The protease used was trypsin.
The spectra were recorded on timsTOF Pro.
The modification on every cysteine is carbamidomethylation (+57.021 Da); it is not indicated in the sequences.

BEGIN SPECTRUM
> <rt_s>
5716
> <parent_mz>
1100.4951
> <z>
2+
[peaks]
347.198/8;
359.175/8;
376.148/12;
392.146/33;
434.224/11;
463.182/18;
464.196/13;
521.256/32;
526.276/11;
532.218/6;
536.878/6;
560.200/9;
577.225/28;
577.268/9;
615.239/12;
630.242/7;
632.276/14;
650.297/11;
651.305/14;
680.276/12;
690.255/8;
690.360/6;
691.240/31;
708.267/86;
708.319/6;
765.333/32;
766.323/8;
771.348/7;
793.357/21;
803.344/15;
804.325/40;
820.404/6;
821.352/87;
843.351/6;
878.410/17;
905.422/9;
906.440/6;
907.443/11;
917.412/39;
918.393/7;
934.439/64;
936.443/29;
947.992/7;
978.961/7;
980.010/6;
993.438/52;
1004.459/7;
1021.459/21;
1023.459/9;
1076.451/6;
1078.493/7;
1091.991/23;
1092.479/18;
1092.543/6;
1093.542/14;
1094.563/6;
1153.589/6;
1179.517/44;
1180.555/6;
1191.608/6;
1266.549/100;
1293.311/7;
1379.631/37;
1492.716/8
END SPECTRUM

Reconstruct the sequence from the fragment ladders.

The 2+ precursor at m/z 1100.4951 corresponds to a neutral mass of 2198.976 Da.

y ladder, read from the C-terminal end, beginning with water plus a proton (19.018):
y? 434.224: +415.206 = an unresolved gap
y? 521.256: +87.032 = S
y? 650.297: +129.041 = E
y? 765.333: +115.036 = D
y? 878.410: +113.077 = L/I
y? 993.438: +115.028 = D
y? 1179.517: +186.079 = W
y? 1266.549: +87.032 = S
y? 1379.631: +113.082 = L/I
y? 1492.716: +113.085 = L/I
Last y ion to MH+: 707.27 = an unresolved gap

Stepping through the b ions from the N-terminus, beginning from a proton (1.007):
b? 392.146: +391.139 = an unresolved gap
b? 463.182: +71.036 = A
b? 577.225: +114.043 = N
b? 708.267: +131.042 = M
b? 821.352: +113.085 = L/I
b? 934.439: +113.087 = L/I
b? 1021.459: +87.020 = S

From these steps alone: [391.139]ANMLLSWDLDES[415.206]. I and L are not distinguished.

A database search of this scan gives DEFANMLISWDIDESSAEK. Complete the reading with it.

391.139 Da is DEF, whose residues add up to 391.138.
415.206 Da is SAEK, whose residues add up to 415.207.
Whole peptide: calculated 2198.968 Da, measured 2198.976.

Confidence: very high
Peak labels: 434.224 y4+, 521.256 y5+, 650.297 y6+, 765.333 y7+, 878.410 y8+, 993.438 y9+, 1179.517 y10+, 1266.549 y11+, 1379.631 y12+, 1492.716 y13+, 392.146 b3+, 463.182 b4+, 577.225 b5+, 708.267 b6+, 821.352 b7+, 934.439 b8+, 1021.459 b9+, 560.200 b5-NH3+, 690.255 b6-H2O+, 691.240 b6-NH3+, 803.344 b7-H2O+, 804.325 b7-NH3+, 917.412 b8-NH3+, 793.357 a7+, 906.440 a8+, 359.175 internal NML, 464.196 internal FANM